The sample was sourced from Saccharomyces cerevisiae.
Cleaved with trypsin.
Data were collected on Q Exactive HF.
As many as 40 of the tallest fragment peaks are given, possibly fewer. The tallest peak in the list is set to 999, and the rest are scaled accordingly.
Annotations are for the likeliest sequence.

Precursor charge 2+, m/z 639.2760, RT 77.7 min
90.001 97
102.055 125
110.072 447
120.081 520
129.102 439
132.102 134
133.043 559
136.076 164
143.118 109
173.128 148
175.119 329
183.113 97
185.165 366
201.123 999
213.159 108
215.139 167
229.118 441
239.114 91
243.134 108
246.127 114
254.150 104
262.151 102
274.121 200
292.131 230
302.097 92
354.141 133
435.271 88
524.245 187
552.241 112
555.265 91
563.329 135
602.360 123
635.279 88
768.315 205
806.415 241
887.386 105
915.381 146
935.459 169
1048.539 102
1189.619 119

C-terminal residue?
Leucine or isoleucine [L/I].

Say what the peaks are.
Imm-E	102.055
Imm-H	110.072
Imm-F	120.081
y1	132.102
Imm-C(cam)	133.043
y2-H2O	274.121
y2	292.131
b3	302.097
int. HTD	354.141
a5	524.245
b5	552.241
b6-H2O	635.279
b7	768.315
a8	887.386
b8	915.381

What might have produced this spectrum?
DEGLHTDFAC[Carbamidomethyl]L
Reliability: almost certain, 99%